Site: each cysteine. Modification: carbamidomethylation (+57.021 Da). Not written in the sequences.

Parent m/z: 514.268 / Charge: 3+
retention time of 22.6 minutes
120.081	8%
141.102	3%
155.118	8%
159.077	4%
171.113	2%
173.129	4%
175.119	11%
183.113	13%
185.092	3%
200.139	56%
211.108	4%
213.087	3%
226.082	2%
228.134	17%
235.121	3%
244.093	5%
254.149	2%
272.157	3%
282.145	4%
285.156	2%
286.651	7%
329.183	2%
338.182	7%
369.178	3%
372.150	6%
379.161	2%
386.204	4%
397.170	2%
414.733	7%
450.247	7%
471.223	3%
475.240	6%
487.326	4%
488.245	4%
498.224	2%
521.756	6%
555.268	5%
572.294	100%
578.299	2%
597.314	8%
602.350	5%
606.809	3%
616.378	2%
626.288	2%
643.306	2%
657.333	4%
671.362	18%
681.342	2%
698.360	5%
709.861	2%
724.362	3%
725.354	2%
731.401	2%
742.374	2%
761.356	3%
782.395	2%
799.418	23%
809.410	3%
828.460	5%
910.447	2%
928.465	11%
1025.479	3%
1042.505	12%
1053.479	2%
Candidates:
- NLTGLNEQVPHYR, confident
PTMs: none; Chemical formula: C67H105N21O21; Backbone bonds with an ion: 11 of 12; From protein: Casein kinase II subunit beta (CSNK2B, P67870); Organism: Homo sapiens; Measured neutral mass: 1539.782 Da
Fragment assignments:
120.081	8% [?]
141.102	3% [?]
155.118	8% [?]
159.077	4% [int. TG]
171.113	2% [int. GL]
173.129	4% [?]
175.119	11% [y1]
183.113	13% [?]
185.092	3% [?]
200.139	56% [a2]
211.108	4% [b2-NH3]
213.087	3% [?]
226.082	2% [int. NE-H2O]
228.134	17% [b2]
235.121	3% [?]
244.093	5% [int. NE]
254.149	2% [?]
272.157	3% [?]
282.145	4% [?]
285.156	2% [int. GLN]
286.651	7% [y4 2+]
329.183	2% [b3]
338.182	7% [y2]
369.178	3% [b4-NH3]
372.150	6% [int. NEQ]
379.161	2% [?]
386.204	4% [b4]
397.170	2% [?]
414.733	7% [?]
450.247	7% [?]
471.223	3% [int. NEQV]
475.240	6% [y3]
487.326	4% [?]
488.245	4% [?]
498.224	2% [?]
521.756	6% [y8 2+]
555.268	5% [y4-NH3]
572.294	100% [y4]
578.299	2% [y9 2+]
597.314	8% [?]
602.350	5% [?]
606.809	3% [y10 2+]
616.378	2% [?]
626.288	2% [?]
643.306	2% [?]
657.333	4% [y11 2+]
671.362	18% [y5]
681.342	2% [?]
698.360	5% [?]
709.861	2% [?]
724.362	3% [b7-H2O]
725.354	2% [?]
731.401	2% [?]
742.374	2% [b7]
761.356	3% [?]
782.395	2% [y6-NH3]
799.418	23% [y6]
809.410	3% [?]
828.460	5% [?]
910.447	2% [y7-H2O]
928.465	11% [y7]
1025.479	3% [y8-NH3]
1042.505	12% [y8]
1053.479	2% [?]

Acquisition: The biological source of the sample is Homo sapiens. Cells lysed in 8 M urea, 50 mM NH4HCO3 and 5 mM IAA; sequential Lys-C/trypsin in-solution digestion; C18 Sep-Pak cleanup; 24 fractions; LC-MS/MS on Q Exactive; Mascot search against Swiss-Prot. Conditions of this sample: run type: fraction series; strain: Hep3B; material: cells; health: hepatocellular carcinoma; method: Q Exactive, data-dependent LC-MS/MS; fraction: fraction 3. Tandem mass spectra were obtained by HCD.